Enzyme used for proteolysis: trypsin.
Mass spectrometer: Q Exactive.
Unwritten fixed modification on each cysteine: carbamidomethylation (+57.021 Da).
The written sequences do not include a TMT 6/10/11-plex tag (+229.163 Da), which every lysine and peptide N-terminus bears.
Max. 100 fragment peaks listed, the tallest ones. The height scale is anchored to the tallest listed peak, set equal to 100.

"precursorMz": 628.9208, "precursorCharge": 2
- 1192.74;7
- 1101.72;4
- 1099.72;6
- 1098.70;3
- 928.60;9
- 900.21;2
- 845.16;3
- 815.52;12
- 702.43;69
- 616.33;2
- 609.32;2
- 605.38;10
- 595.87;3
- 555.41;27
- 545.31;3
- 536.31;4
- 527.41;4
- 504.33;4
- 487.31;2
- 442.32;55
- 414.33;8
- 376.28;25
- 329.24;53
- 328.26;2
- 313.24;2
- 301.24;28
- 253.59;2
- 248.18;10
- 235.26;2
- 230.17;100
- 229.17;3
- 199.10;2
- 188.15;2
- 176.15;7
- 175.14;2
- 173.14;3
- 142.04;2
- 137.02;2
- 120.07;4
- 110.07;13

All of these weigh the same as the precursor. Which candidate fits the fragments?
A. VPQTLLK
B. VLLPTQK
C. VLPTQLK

VLLPTQK, option B. The b and y ion matches total 3 for A, 9 for B and 5 for C.

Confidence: very strong
Peak annotations: 230.17: whole tag; 702.43: y4; 442.32: b2; 329.24: b1; 301.24: a1; 555.41: b3; 376.28: y1; 815.52: y5; 605.38: y3; 928.60: y6; 414.33: a2; 527.41: a3; 504.33: y2; 487.31: y2-NH3